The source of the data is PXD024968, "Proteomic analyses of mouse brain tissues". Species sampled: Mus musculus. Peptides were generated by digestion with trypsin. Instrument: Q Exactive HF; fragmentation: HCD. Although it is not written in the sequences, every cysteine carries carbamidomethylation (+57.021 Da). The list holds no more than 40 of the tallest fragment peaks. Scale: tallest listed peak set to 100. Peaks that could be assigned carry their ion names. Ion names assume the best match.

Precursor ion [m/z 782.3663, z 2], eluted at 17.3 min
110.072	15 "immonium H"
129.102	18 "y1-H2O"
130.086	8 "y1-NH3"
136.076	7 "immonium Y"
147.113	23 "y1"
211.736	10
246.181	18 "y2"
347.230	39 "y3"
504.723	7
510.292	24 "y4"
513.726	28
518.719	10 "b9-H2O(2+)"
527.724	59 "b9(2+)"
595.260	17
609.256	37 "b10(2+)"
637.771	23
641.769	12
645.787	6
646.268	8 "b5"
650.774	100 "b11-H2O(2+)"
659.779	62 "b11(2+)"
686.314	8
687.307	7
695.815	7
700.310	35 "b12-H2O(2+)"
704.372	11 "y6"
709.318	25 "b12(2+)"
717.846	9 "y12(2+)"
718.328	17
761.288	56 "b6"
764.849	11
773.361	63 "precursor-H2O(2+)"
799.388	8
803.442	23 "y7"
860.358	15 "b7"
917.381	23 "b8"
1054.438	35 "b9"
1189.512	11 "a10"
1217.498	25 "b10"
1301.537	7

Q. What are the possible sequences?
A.
  EACREDVGHYTVK 99%

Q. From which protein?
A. Titin (Ttn, A2ASS6), residues 23998 to 24010.

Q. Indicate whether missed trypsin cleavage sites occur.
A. The enzyme failed to cut after R4, giving a count of 1.

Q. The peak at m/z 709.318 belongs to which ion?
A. The peak at m/z 709.318 comes from b12(2+), that is, the first 12 residues (EACREDVGHYTV), charge 2+.